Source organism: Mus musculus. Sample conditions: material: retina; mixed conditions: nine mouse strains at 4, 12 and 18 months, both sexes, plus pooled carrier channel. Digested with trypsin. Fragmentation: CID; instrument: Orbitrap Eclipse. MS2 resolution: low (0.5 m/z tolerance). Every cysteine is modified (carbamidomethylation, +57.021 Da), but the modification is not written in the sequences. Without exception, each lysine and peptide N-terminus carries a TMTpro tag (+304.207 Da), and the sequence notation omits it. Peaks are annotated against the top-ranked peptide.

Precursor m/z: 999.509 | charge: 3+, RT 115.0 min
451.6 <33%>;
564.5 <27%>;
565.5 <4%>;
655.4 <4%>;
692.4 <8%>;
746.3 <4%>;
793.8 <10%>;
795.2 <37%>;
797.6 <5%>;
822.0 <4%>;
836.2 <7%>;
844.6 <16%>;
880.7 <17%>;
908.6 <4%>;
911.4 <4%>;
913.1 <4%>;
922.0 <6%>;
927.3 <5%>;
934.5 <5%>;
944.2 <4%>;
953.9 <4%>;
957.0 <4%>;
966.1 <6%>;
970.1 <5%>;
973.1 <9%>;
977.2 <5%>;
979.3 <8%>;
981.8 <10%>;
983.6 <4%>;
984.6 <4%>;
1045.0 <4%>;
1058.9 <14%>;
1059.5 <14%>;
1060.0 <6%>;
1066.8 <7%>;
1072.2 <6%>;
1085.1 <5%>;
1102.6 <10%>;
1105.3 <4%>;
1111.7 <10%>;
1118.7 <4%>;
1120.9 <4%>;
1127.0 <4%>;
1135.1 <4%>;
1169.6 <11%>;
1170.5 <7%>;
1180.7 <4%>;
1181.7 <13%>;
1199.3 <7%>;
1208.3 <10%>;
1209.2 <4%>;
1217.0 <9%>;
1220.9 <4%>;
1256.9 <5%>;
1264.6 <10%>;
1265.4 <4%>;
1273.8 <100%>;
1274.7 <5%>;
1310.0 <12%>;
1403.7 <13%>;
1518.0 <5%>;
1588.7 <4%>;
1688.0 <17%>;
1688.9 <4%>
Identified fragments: 451.6 y1 | 564.5 y2 | 692.4 y3 | 793.8 y4 | 880.7 y5 | 1066.8 y6 | 1181.7 y7 | 1310.0 y8 | 979.3 y14 2+ | 911.4 b5 | 1169.6 b7 | 1403.7 b9 | 1518.0 b10 | 1588.7 b11 | 795.2 b11 2+ | 1688.0 b12 | 844.6 b12 2+ | 908.6 b13 2+ | 966.1 b14 2+ | 1059.5 b15 2+ | 1102.6 b16 2+ | 1217.0 b18 2+ | 1273.8 b19 2+ | 565.5 y2 isotope | 1170.5 b7 isotope | 1688.9 b12 isotope
Sequence: YDITNEESFNAVQDWSTQIK
Confidence in the match: 0.99
Alternatives: -
Modified residues: only the fixed ones | Calculated monoisotopic mass: 2995.5060 Da | Matched intensity: 65% | Precursor neutral mass: 2995.505 Da | Order not fixed by the main ion series: Y1-N5, S8-F9